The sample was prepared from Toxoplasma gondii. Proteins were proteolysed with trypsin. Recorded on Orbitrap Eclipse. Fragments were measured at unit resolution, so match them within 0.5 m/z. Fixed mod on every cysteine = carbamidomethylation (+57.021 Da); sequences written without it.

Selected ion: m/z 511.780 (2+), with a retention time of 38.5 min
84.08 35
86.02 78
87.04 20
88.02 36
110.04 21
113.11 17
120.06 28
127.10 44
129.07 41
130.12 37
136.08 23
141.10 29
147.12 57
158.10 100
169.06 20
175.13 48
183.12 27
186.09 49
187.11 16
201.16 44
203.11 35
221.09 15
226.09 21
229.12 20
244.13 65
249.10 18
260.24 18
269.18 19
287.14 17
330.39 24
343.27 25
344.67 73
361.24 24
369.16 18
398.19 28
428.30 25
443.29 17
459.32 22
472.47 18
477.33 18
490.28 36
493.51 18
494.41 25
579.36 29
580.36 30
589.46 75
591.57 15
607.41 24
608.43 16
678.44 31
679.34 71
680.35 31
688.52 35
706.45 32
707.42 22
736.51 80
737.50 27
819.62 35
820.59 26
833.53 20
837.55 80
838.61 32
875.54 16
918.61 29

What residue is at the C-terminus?
Lysine (K).

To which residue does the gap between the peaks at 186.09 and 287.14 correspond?
The spacing comes out at 101.05. That corresponds to threonine (T), residue mass 101.05.

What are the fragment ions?
imm. L/I 86.02, imm. F 120.06, y1-H2O 129.07, y1 147.12, a2 158.10, b2-NH3 169.06, b2 186.09, y2 260.24, b3-H2O 269.18, b3 287.14, y3-H2O 343.27, y3 361.24, y4 490.28, y5 589.46, y6 736.51, y6 13C 737.50, y7 837.55, y7 13C 838.61

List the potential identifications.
{"NATFVETLK": "high"}